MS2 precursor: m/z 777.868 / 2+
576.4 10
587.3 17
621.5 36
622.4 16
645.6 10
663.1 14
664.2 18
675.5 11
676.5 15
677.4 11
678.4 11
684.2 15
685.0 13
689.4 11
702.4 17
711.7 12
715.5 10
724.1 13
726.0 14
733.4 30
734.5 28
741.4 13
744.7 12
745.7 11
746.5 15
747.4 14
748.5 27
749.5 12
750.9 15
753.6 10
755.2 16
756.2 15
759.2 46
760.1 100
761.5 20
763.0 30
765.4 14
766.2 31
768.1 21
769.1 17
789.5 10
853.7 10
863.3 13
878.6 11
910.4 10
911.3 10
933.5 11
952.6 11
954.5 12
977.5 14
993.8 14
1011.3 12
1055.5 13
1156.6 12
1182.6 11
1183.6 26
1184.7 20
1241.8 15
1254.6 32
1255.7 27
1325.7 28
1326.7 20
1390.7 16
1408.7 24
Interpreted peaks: 587.3 b5 | 622.4 y6 | 702.4 b6 | 766.2 y8 | 789.5 b7 | 933.5 b9 | 1055.5 y11 | 1156.6 y12 | 1390.7 b14-H2O | 1408.7 b14
Candidate: VIWTSDSGSSSSTLQ (confident)
PTMs: none | Chemical formula: C65H103N17O27 | Monoisotopic mass: 1553.7209 Da | Explained intensity: 15% | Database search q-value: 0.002 | Measured neutral mass: 1553.721 Da | Cleavage: one end was not made by the enzyme

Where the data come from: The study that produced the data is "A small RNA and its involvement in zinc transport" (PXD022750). Species: Haloferax volcanii. Experimental condition: strain: H66; genotype: wild type; material: cells; extract: cytosolic fraction; medium: Hv-Ca medium with uracil; time: exponential phase (OD650 0.6-0.74). Cleavage enzyme: trypsin. Instrument: LTQ Orbitrap Velos; fragmentation: CID. Expect fragment mass errors of up to 0.5 m/z.